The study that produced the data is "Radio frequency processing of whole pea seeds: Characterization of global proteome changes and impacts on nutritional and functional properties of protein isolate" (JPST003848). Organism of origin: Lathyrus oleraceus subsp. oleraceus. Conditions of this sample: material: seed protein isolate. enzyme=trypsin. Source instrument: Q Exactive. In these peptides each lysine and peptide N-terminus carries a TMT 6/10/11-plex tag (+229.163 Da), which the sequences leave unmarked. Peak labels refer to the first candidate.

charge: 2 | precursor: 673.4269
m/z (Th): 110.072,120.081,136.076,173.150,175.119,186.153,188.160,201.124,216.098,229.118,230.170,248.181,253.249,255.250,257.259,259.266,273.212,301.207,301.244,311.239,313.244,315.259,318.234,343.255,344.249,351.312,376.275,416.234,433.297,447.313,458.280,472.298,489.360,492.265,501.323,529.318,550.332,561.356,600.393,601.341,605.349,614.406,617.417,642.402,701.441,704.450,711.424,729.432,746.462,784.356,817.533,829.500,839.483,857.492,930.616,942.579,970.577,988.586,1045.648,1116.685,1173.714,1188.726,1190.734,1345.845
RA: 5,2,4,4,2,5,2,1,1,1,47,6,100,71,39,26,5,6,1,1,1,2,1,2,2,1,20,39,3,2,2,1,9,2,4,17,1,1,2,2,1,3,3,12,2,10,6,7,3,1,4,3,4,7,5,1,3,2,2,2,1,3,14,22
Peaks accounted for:
  230.17 tag ion
  273.21 a1
  301.21 b1
  376.28 y1
  416.23 b2
  489.36 y2
  501.32 a3
  529.32 b3
  600.39 y3-17
  614.41 a4
  617.42 y3
  642.40 b4
  701.44 a5
  704.45 y4
  711.42 b5-18
  729.43 b5
  817.53 y5
  829.50 a6
  839.48 b6-18
  857.49 b6
  930.62 y6
  942.58 a7
  970.58 b7
  1045.65 y7
  1345.85 precursor
Possible peptides: {"ADLLSQLK": 0.99}
PTMs: only the fixed ones; Formula: C55[13C]8H110N12[15N]2O17; Calculated monoisotopic mass: 1344.8382 Da; Precursor error: +0.7 ppm; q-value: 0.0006; Protein: 60S ribosomal protein L35 (KIW84_066393, A0A9D4WFN0); Position in protein: 15-22; Protein's organism: Pisum sativum; Measured neutral mass: 1344.839 Da; Order taken from the database: none